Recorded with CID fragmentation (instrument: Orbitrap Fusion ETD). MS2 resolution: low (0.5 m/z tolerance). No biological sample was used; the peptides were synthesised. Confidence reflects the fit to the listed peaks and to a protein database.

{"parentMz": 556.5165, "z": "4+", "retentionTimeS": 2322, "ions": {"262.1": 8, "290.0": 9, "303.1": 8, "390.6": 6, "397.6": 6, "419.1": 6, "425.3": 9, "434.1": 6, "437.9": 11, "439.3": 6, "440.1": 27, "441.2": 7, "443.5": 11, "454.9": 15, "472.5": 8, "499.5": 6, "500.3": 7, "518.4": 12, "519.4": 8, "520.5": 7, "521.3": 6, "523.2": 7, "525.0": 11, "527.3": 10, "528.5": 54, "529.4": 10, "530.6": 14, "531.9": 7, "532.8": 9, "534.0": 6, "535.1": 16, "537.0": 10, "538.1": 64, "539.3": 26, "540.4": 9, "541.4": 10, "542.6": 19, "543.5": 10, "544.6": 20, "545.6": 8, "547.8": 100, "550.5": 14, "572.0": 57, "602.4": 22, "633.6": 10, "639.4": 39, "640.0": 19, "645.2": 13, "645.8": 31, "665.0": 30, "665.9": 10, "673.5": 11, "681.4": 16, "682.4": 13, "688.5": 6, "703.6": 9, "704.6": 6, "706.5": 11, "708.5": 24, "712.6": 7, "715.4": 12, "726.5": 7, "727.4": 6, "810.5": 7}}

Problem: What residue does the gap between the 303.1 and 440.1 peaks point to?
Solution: With a residue mass of 137.1, histidine (H) matches the gap of 137.0.

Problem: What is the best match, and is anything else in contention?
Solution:
1. EEC(cam)GKGFSWSFNLQIHQR (confidence 0.99)

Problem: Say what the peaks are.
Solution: y2 at 303.1, b3 at 419.1, y3 at 440.1, y3 isotope at 441.2, y7++ at 454.9, y8++ at 528.5, b9++ at 541.4, y9++ at 572.0, y10++ at 665.0, y5 at 681.4, y11++ at 708.5, b12++ at 715.4, y13++ at 810.5

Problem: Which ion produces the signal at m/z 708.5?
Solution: Assignment for m/z 708.5: y11++, i.e. the last 11 residues (SWSFNLQIHQR), charge 2+.